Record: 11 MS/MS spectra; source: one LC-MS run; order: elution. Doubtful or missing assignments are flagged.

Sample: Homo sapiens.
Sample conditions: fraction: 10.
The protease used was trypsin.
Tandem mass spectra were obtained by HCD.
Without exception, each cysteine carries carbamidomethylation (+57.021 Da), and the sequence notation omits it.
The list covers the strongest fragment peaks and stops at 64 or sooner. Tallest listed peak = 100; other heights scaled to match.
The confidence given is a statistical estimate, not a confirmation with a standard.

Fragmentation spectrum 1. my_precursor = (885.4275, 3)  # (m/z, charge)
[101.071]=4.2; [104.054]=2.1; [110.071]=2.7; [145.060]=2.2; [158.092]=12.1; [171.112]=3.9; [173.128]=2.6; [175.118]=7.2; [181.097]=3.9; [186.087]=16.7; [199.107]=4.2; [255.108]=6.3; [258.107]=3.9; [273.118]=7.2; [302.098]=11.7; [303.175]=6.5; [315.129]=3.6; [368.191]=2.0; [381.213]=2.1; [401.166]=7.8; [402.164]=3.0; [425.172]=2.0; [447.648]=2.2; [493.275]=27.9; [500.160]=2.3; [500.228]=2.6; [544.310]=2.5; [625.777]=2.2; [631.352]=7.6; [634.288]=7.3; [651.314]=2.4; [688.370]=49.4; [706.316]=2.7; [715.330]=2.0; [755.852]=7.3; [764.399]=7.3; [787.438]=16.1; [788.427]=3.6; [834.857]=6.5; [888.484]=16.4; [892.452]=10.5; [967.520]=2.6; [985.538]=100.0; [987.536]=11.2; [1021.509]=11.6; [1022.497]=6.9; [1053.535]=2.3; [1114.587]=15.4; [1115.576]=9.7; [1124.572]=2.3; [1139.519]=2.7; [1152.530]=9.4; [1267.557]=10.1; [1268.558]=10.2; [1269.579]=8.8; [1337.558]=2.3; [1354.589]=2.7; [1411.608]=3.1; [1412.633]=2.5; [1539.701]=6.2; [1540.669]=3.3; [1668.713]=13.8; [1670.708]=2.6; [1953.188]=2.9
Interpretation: NASIQHLQEMDSGQEPTVGSQIQR selected as M+1 - 90%
Modified residues: none | Elemental formula: C108H177N35O41S | Calculated mass: 2652.2562 Da | Source protein: tRNA (guanosine(18)-2'-O)-methyltransferase TARBP1 (TARBP1, Q13395)
Peak labels: y9 985.538, y6 688.370, y9++ 493.275, b2 186.087, y8 888.484, y7 787.438, y10 1114.587, b15 1668.713, a2 158.092, b9 1021.509, b8 892.452, b11 isotope 1268.558, b11 1267.557, b10 1152.530, y5 631.352, b11++ 634.288, b7 764.399, b3 273.118, y1 175.118, y2 303.175, b15++ 834.857, b3-H2O 255.108, b14 1539.701, imm. Q 101.071, int(PT) 199.107, int(PT-H2O) 181.097, int(QE) 258.107, int(PT-CO) 171.112, int(GQE) 315.129, b13 1411.608, b13++ 706.316, b12 1354.589, imm. H 110.071, y9-H2O 967.520, y4 544.310, b6 651.314, b12-NH3 1337.558, int(SG) 145.060, b11-NH3++ 625.777, imm. M 104.054, b4-H2O 368.191

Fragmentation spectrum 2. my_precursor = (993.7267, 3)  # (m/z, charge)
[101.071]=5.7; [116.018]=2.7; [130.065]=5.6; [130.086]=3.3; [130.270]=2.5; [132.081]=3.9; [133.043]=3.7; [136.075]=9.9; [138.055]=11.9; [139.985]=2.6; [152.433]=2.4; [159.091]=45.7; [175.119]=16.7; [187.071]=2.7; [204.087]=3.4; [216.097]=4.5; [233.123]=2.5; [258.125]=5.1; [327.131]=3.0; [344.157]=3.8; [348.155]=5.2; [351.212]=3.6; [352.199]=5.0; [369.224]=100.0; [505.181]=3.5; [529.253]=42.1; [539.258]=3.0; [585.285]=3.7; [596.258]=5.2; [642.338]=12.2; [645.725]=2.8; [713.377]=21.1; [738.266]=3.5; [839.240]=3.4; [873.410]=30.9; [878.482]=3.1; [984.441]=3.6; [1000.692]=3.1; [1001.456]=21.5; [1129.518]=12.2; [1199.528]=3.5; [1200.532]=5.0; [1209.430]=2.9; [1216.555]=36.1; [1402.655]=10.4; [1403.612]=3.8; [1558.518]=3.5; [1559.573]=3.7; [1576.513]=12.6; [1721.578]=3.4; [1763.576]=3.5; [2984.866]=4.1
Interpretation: TTYTECCCQDGEAWSQQCALCPPR selected as M+1 - 90%
Modified residues: only the fixed ones | Elemental formula: C119H180N36O44S5 | Calculated mass: 2977.1558 Da | Source protein: Latent-transforming growth factor beta-binding protein 2 (LTBP2, Q14767)
Peak labels: y3 369.224, imm. W 159.091, y4 529.253, y10 1216.555, y7 873.410, y8 1001.456, y6 713.377, y1 175.119, b13 1576.513, y5 642.338, y9 1129.518, y11 1402.655, imm. Y 136.075, imm. Q 101.071, b5 596.258, b3-H2O 348.155, int(AW) 258.125, y10-NH3 isotope 1200.532, y3-NH3 352.199, int(SQ) 216.097, int(SQQ) 344.157, imm. C(cam) 133.043, y8-NH3 984.441, y3-H2O 351.212, b13-H2O 1558.518, y10-NH3 1199.528, b6-H2O 738.266, int(GE) 187.071

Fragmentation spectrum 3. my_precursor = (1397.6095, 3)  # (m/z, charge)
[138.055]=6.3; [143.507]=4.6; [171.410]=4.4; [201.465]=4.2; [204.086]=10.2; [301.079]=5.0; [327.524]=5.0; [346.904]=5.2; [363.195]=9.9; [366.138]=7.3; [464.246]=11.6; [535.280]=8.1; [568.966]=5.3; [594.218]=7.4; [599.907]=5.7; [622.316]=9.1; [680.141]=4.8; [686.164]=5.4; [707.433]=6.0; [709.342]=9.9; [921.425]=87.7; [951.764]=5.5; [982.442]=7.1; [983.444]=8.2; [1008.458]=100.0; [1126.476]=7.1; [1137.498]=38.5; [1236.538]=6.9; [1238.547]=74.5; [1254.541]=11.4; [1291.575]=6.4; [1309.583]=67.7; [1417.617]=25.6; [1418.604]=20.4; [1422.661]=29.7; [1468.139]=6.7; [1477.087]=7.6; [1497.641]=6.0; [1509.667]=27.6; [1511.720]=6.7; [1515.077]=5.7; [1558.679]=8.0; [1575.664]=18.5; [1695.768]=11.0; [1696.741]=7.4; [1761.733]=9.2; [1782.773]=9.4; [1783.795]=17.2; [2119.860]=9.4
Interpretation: DTDTLVHEAGSQYGTWTEQCQSGESLATESPDSSATSTR selected as M+1 - 90%
Modified residues: only the fixed ones | Elemental formula: C170H261N49O73S | Calculated mass: 4188.7938 Da | Source protein: Uncharacterized protein KIAA1671 (KIAA1671, Q9BY89)
Peak labels: y10 1008.458, y9 921.425, y12 1238.547, y13 1309.583, y11 1137.498, y14 1422.661, b13 1417.617, b15 1575.664, y4 464.246, b12 1254.541, y17 1695.768, y3 363.195, y7 709.342, y18 1782.773, y6 622.316, b9 isotope 983.444, y5 535.280, b15-NH3 1558.679, b9 982.442, b12-H2O 1236.538, b27-NH3++ 1468.139, y13-H2O 1291.575

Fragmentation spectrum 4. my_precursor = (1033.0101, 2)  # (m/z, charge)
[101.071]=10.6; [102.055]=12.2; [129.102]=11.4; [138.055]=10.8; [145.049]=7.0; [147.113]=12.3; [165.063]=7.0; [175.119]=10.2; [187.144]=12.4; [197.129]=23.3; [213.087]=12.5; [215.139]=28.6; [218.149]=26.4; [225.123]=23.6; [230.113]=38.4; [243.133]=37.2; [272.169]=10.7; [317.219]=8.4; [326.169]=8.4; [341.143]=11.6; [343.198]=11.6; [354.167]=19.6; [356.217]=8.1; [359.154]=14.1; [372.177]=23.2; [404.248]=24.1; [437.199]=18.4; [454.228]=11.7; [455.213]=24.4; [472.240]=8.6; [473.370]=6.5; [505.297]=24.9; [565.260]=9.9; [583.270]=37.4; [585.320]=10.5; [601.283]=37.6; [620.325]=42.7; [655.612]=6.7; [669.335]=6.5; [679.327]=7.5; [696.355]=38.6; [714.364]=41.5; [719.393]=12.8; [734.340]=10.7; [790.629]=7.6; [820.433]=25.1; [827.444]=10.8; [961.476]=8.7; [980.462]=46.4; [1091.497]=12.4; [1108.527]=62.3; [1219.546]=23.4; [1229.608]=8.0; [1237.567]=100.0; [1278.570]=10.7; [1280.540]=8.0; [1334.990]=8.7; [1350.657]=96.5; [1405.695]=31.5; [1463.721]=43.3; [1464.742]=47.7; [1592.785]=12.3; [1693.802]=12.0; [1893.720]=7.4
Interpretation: ELETQLLEQCTVDTSVAK selected as M+1 - 90%
Modified residues: only the fixed ones | Elemental formula: C86H146N22O34S | Calculated mass: 2063.0093 Da | Source protein: Actin-related protein 10 (ACTR10, Q9NZ32)
Peak labels: y11 1237.567, y12 1350.657, y10 1108.527, y9 980.462, y13 1463.721, y6 620.325, b6 714.364, b6-H2O 696.355, int(TQ) 230.113, b5 601.283, b5-H2O 583.270, b2 243.133, a2 215.139, y2 218.149, y8 820.433, y5 505.297, b4-H2O 455.213, y4 404.248, b2-H2O 225.123, y11-H2O 1219.546, b3 372.177, b3-H2O 354.167, int(ETQ) 359.154, y7 719.393, y10-NH3 1091.497, y1 147.113, a1 102.055, int(TQL) 343.198, int(ETQ-H2O) 341.143, y1-H2O 129.102, b7 827.444, imm. Q 101.071, int(LETQ) 472.240, y3 317.219, int(LLE) 356.217

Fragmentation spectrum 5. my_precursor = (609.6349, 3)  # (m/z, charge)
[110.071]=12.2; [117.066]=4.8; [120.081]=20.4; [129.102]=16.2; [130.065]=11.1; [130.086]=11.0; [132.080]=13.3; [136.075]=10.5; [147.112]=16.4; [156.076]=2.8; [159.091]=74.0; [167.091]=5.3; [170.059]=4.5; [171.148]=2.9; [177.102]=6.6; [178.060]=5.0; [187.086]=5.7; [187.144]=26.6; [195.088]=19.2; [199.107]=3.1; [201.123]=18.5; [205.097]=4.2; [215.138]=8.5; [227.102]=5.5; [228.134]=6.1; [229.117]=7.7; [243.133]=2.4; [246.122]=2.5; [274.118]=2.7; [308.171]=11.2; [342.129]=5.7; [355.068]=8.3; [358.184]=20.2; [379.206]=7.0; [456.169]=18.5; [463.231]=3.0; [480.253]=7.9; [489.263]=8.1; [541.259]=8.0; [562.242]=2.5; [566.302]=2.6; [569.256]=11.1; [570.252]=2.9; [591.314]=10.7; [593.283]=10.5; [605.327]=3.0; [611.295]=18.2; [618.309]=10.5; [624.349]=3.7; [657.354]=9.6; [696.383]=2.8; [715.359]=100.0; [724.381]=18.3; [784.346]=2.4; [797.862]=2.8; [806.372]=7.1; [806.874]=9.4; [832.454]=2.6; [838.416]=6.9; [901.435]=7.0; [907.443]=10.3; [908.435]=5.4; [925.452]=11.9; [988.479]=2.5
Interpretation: GHLATMLNSWPEDNIK selected as M+1 - 90%
Modified residues: none | Elemental formula: C80H124N22O25S | Calculated mass: 1824.8829 Da | Source protein: NADP-dependent malic enzyme, mitochondrial (ME3, Q16798)
Peak labels: y6 715.359, imm. W 159.091, y6++ 358.184, b2 195.088, int(PEDN) 456.169, b7 724.381, b6 611.295, y1 147.112, y1-H2O 129.102, imm. H 110.071, b9 925.452, b3 308.171, int(PEDNI) 569.256, y1-NH3 130.086, b6-H2O 593.283, y5 618.309, b9-H2O 907.443, y4 489.263, b5 480.253, b4 379.206, y7 901.435, b8 838.416, int(LN) 228.134, int(PED) 342.129, int(PE) 227.102, b9-NH3 908.435, a2 167.091, int(PE-CO) 199.107, b9++ 463.231, a7 696.383, int(SW) 274.118, int(SW-CO) 246.122, y8 988.479

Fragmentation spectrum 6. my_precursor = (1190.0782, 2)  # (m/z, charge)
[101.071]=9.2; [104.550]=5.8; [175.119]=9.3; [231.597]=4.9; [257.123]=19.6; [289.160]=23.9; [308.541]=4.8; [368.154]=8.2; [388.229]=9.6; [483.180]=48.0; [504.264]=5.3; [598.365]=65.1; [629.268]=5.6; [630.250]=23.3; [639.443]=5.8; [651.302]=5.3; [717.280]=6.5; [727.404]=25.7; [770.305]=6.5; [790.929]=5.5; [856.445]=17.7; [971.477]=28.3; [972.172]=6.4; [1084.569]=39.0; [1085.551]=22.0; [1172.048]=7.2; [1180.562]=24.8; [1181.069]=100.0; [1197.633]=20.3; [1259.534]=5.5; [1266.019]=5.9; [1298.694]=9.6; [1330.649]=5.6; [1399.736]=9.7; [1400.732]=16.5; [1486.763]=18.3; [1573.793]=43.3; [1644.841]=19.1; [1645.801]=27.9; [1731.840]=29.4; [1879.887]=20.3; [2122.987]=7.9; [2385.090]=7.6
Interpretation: QQQDFSASSTTILDEEPIVNR selected as M+1 - 90%
Modified residues: none | Elemental formula: C100H160N28O39 | Calculated mass: 2377.1397 Da | Source protein: U4/U6.U5 tri-snRNP-associated protein 1 (SART1, O43290)
Peak labels: p-NH3++ 1181.069, y5 598.365, b4-NH3 483.180, y14 1573.793, y9 1084.569, y8 971.477, y6 727.404, p-H2O++ 1180.562, y2 289.160, b5-NH3 630.250, y10 1197.633, b2 257.123, y15 1644.841, y13 1486.763, y7 856.445, y12 isotope 1400.732, y12 1399.736, y3 388.229, y11 1298.694, y1 175.119, a1 101.071, b3-NH3 368.154, b6-NH3 717.280, b5-H2O 629.268

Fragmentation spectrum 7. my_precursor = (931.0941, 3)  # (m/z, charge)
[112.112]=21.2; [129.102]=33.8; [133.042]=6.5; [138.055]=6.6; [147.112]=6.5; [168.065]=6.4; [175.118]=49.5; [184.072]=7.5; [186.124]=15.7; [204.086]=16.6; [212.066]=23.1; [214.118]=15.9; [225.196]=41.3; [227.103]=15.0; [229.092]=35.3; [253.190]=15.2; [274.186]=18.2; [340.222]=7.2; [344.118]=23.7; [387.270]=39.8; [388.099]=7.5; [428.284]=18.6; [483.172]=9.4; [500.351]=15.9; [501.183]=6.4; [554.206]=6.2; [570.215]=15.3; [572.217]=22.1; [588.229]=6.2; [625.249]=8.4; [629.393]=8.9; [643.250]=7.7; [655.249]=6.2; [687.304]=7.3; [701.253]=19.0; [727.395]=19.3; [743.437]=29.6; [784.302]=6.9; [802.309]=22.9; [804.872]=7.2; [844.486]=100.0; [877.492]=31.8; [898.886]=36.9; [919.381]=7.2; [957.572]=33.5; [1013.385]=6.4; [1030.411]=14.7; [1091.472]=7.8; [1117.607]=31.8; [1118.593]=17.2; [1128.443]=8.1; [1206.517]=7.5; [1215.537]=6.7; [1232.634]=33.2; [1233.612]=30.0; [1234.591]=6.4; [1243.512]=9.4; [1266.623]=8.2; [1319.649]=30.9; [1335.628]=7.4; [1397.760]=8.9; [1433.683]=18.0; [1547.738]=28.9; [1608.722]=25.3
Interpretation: NNDPEMTEVNVNNSDCITNEILVR selected as M+1 - 90%
Modified residues: only the fixed ones | Elemental formula: C112H184N34O45S2 | Calculated mass: 2789.2596 Da | Source protein: Leiomodin-1 (LMOD1, P29536)
Peak labels: y7 844.486, y1 175.118, y3 387.270, b2 229.092, y8 957.572, y10 1232.634, y9 1117.607, y11 1319.649, y6 743.437, y13 1547.738, b3 344.118, b2-NH3 212.066, b7 802.309, b6 701.253, y2 274.186, y12 1433.683, y4 500.351, int(VN) 214.118, int(VN-CO) 186.124, b5 570.215, int(PE) 227.103, b9 1030.411, b11 1243.512, y5 629.393, int(PEMTEV) 687.304, b7-H2O 784.302, imm. C(cam) 133.042, b9-NH3 1013.385, int(PEMTE) 588.229

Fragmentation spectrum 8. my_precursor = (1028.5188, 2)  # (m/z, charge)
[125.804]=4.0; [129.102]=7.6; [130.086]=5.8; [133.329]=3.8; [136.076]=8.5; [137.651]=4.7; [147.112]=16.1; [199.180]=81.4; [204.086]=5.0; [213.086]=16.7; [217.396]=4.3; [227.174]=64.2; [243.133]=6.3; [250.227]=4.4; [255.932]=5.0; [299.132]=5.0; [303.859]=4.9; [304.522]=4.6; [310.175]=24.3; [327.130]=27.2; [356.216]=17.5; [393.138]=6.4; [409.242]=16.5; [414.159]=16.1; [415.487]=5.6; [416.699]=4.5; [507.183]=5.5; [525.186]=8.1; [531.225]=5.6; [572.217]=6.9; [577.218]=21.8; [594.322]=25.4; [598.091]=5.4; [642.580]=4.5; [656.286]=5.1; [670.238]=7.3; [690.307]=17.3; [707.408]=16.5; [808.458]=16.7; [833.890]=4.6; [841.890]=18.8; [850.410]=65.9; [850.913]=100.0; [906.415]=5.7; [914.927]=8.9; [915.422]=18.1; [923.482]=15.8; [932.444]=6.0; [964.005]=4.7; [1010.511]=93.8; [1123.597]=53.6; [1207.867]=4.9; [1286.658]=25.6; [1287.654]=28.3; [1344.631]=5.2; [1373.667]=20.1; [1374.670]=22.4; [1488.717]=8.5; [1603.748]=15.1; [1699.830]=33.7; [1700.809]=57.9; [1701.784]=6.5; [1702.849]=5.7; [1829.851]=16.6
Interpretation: IIEPDNSYISDTLGQVYK selected as M+1 - 50%; IIEPDN[Deamidated]SYISDTLGQVYK - 40%
Either deamidation, or the instrument picked a heavier isotope.
Source protein: Sterile alpha motif domain-containing protein 9 (SAMD9, Q5K651)
Peak labels, taking the likeliest candidate: y15++ isotope 850.913, y9 1010.511, a2 199.180, y15++ 850.410, b2 227.174, y10 1123.597, y11 isotope 1287.654, int(PDN) 327.130, y11 1286.658, y5 594.322, y2 310.175, y15-NH3++ 841.890, y16++ isotope 915.422, b3 356.216, int(PDNSYI) 690.307, y7 808.458, int(PD) 213.086, y3 409.242, y6 707.408, y1 147.112, int(PDNS) 414.159, y8 923.482, y16++ 914.927, imm. Y 136.076, y1-H2O 129.102, int(IE) 243.133, y1-NH3 130.086, y16-NH3++ 906.415

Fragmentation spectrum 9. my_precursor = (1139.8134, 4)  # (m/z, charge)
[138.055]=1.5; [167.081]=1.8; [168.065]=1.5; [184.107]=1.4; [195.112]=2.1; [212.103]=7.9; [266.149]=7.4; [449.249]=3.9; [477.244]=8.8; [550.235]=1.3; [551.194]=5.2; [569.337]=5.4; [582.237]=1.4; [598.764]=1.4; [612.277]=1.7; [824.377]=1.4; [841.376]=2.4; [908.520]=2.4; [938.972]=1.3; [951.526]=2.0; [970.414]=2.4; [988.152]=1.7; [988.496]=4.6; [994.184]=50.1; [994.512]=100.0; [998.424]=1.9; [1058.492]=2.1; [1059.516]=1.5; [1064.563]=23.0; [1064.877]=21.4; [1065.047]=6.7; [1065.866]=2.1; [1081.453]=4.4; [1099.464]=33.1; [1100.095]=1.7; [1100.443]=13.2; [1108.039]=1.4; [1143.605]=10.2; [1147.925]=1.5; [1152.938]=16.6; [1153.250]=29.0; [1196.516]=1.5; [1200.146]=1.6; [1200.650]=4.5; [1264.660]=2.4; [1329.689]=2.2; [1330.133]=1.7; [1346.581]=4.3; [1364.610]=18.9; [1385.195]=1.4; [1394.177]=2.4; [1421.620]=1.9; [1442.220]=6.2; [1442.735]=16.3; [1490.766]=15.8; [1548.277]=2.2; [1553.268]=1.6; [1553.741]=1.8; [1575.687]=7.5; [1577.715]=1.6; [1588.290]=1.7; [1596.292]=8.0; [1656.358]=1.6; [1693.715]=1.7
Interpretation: TPAWEQQEEPPAPNPPEEELSAPEQRPLQLEEPLEPSPLR selected as M+1 - 90%
Modified residues: none | Elemental formula: C201H308N52O69 | Calculated mass: 4554.2191 Da | Source protein: Apolipoprotein B receptor (APOBR, Q0VD83)
Peak labels: y26+++ isotope 994.512, y26+++ 994.184, b9 1099.464, y18++ 1064.563, b12 1364.610, y31+++ 1152.938, y26++ 1490.766, y20++ 1143.605, int(PPAPN) 477.244, y28++ 1596.292, int(PN) 212.103, b14 1575.687, int(PPA) 266.149, y25++ 1442.220, y5 569.337, y21++ isotope 1200.650, b9-H2O 1081.453, b12-H2O 1346.581, b8 970.414, y22++ 1264.660, y8 908.520, b7 841.376, int(PP) 195.112, y16++ 951.526, int(PAWEQ) 612.277, y19++ 1100.095, y21++ 1200.146, b10 1196.516, y24-NH3++ 1385.195, int(PPEEE) 582.237, int(PN-CO) 184.107

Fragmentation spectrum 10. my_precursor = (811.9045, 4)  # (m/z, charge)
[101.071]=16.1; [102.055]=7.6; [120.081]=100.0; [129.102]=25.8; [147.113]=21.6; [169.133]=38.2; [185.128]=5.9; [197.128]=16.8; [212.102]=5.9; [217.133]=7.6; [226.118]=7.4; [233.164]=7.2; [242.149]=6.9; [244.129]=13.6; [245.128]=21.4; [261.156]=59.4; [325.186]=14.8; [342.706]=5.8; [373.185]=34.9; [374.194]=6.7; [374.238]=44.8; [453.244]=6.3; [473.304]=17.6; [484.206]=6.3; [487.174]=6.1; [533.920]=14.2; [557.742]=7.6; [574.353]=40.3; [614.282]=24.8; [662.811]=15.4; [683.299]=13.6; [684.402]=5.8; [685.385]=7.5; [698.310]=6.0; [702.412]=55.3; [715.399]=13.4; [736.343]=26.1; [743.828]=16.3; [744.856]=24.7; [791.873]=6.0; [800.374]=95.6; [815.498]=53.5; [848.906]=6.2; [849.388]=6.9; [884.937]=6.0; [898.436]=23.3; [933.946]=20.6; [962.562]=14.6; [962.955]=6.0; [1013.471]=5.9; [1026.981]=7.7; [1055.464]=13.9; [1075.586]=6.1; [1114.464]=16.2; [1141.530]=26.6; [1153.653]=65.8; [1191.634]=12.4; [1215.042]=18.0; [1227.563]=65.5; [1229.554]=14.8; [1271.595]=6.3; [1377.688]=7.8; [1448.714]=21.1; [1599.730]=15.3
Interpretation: VDDEDKQHFIPFQPVAGENDFLQTVINK selected as M+1 - 90%
Modified residues: none | Elemental formula: C146H219N37O47 | Calculated mass: 3242.5884 Da | Source protein: Dedicator of cytokinesis protein 1 (DOCK1, Q14185)
Peak labels: imm. F 120.081, b13++ 800.374, b10 1227.563, y2 261.156, y6 702.412, y7 815.498, y3 374.238, y5 574.353, int(PV-CO) 169.133, int(PFQ) 373.185, b20++ 1141.530, b12++ 736.343, y1-H2O 129.102, b10++ 614.282, b15++ 898.436, y1 147.113, int(PF) 245.128, y13 1448.714, b16++ 933.946, b21++ 1215.042, y4 473.304, int(PV) 197.128, b9 1114.464, imm. Q 101.071, b11++ 662.811, b13 1599.730, int(QPV) 325.186, y8 962.562, b13+++ 533.920, y2-NH3 244.129, y10 1191.634, y12 1377.688, b18++ 1026.981, int(PF-CO) 217.133, imm. E 102.055, b9++ 557.742, y6-NH3 685.385, int(QP) 226.118, int(LQ) 242.149, b8++ 484.206, b22++ 1271.595, b14++ 848.906, b13-NH3++ 791.873, y6-H2O++ 342.706, y6-H2O 684.402

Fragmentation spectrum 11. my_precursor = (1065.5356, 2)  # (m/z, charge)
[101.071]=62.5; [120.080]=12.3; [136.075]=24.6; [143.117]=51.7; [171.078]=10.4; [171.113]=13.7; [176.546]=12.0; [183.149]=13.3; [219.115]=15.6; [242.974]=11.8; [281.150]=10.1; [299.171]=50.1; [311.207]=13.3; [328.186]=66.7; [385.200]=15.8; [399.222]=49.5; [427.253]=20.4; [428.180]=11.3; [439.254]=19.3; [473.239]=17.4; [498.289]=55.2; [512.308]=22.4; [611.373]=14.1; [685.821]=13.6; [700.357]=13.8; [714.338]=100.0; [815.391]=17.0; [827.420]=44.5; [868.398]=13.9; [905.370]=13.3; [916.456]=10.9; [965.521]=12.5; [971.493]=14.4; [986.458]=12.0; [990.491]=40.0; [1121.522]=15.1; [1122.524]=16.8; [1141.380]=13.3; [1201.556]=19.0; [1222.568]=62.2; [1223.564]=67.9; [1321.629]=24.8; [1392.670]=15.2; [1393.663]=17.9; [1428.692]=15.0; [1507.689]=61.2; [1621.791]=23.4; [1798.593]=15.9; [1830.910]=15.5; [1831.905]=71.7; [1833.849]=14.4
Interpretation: GIQPLLDAVTMYLPSPEER selected as M+1 - 85%; something else - 15%
Modified residues: none | Elemental formula: C95H153N23O30S | Calculated mass: 2128.0874 Da | Source protein: Ribosome-releasing factor 2, mitochondrial (GFM2, Q969S9)
Peak labels: y6 714.338, y16 isotope 1831.905, y10 isotope 1223.564, imm. Q 101.071, y10 1222.568, y13 1507.689, a2 143.117, b3 299.171, int(LDAV) 399.222, y7 827.420, y8 990.491, y11 1321.629, imm. Y 136.075, int(PLLD) 439.254, y12 isotope 1393.663, y9 isotope 1122.524, y16 1830.910, y12 1392.670, y9 1121.522, y17-NH3++ 971.493, b2 171.113